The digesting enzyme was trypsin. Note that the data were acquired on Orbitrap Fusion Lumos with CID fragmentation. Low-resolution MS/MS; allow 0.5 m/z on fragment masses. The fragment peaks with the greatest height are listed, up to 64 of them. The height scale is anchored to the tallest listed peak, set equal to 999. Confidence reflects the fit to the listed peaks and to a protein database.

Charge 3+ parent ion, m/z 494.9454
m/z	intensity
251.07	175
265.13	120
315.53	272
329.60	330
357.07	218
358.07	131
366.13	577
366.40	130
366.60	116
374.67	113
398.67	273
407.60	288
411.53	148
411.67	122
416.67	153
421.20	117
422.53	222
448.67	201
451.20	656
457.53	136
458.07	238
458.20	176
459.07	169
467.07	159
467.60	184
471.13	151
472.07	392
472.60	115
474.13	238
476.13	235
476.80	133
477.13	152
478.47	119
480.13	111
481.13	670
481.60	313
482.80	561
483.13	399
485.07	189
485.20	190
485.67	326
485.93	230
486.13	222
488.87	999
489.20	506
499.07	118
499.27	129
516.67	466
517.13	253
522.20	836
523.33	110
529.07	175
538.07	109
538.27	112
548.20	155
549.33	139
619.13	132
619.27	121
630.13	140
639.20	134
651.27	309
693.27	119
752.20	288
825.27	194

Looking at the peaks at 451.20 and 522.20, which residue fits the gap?
Measured gap 71.00 versus residue mass 71.04: a match to alanine (A).

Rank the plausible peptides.
(+304.21)-GHMTTEAK(+304.21) (prob. 95%)

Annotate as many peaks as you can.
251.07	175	?
265.13	120	?
315.53	272	?
329.60	330	?
357.07	218	?
358.07	131	?
366.13	577	b4^2
366.40	130	?
366.60	116	?
374.67	113	?
398.67	273	?
407.60	288	?
411.53	148	?
411.67	122	?
416.67	153	b5^2
421.20	117	?
422.53	222	?
448.67	201	?
451.20	656	y1
457.53	136	?
458.07	238	?
458.20	176	?
459.07	169	?
467.07	159	?
467.60	184	?
471.13	151	a2
472.07	392	?
472.60	115	?
474.13	238	?
476.13	235	?
476.80	133	?
477.13	152	?
478.47	119	?
480.13	111	?
481.13	670	b6^2
481.60	313	?
482.80	561	?
483.13	399	?
485.07	189	?
485.20	190	?
485.67	326	?
485.93	230	?
486.13	222	?
488.87	999	precursor-18^3
489.20	506	?
499.07	118	?
499.27	129	b2
516.67	466	b7^2
517.13	253	?
522.20	836	y2
523.33	110	y2+i
529.07	175	?
538.07	109	?
538.27	112	?
548.20	155	?
549.33	139	?
619.13	132	?
619.27	121	?
630.13	140	b3
639.20	134	?
651.27	309	y3
693.27	119	?
752.20	288	y4
825.27	194	?

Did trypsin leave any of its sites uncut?
No, none.

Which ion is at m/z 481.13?
mz=481.13; ion=b6^2; description=the first 6 residues (GHMTTE), charge 2+

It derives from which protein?
Cell division cycle 5-like protein (CDC5L, Q99459), residues 701 to 708.